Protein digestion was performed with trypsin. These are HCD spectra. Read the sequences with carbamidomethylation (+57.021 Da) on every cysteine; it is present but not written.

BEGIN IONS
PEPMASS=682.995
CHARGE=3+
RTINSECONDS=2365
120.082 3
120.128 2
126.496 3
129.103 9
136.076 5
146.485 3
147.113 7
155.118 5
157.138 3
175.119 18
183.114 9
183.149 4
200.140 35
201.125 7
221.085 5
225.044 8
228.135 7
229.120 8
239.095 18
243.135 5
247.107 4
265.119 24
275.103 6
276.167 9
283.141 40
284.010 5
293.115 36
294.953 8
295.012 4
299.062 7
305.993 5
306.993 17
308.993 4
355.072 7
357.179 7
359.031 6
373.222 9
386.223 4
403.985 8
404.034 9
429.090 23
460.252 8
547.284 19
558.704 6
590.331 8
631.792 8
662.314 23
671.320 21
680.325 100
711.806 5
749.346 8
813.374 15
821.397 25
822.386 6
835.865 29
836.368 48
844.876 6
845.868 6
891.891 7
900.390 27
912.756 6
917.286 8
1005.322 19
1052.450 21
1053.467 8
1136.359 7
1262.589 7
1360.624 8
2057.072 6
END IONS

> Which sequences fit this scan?
EYIPGQPPLSQ(deam)SSDSSPTR, 99%

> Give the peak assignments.
ion	m/z
imm. Y	136.076
y1+	175.119
int(LS-H2O)	183.114
int(LS)	201.125
a2+	265.119
b2-H2O+	275.103
y2+	276.167
int(PGQ)	283.141
b2+	293.115
y3+	373.222
y4+	460.252
y5+	547.284
int(PGQPPL)	590.331
y12++	631.792
y6+	662.314
y13-H2O++	671.320
y13++	680.325
y7+	749.346
y16++	821.397
y8+	836.368
y10+	1052.450
y12+	1262.589

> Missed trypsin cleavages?
No site was missed.

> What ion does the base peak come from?
Ion y13++ is the peak at m/z 680.325: the last 13 residues (PPLSQSSDSSPTR), charge 2+.

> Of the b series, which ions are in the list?
b2.

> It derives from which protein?
Bifunctional glutamate/proline--tRNA ligase (EPRS1, P07814), residues 871 to 889.